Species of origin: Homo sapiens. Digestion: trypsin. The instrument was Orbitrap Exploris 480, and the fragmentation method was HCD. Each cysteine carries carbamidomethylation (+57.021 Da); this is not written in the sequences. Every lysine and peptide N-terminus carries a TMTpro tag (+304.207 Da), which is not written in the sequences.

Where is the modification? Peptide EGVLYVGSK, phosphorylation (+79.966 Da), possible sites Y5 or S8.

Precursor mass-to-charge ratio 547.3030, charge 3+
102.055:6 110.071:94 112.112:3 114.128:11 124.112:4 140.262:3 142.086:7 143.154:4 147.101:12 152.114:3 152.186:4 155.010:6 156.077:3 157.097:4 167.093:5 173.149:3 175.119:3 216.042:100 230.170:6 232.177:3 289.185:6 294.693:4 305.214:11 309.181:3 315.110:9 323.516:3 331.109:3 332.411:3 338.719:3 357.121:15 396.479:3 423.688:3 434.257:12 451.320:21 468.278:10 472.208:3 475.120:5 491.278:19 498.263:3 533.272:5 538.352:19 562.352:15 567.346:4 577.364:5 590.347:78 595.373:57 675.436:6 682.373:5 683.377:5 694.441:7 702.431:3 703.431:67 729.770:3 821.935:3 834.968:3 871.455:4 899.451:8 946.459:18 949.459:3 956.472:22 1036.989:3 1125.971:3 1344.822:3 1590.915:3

The modification is on Y5: EGVLY[+79.9663]VGSK. y2 at 538.352, y3 at 595.373 and b5 at 946.459 can be explained by Y5 but not by S8.

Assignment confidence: 0.99
Assignments: 451.32 y1, 538.35 y2, 595.37 y3, 694.44 y4, 434.26 b1, 491.28 b2, 590.35 b3, 703.43 b4, 946.46 b5, 577.36 y3-H2O, 289.19 y3-H2O++, 338.72 y4-H2O++, 562.35 a3, 675.44 a4, 157.10 int(GV), 357.12 int(LY[+79.9663]), 102.06 Imm-E, 216.04 Imm-Y(ph), 305.21 intact tag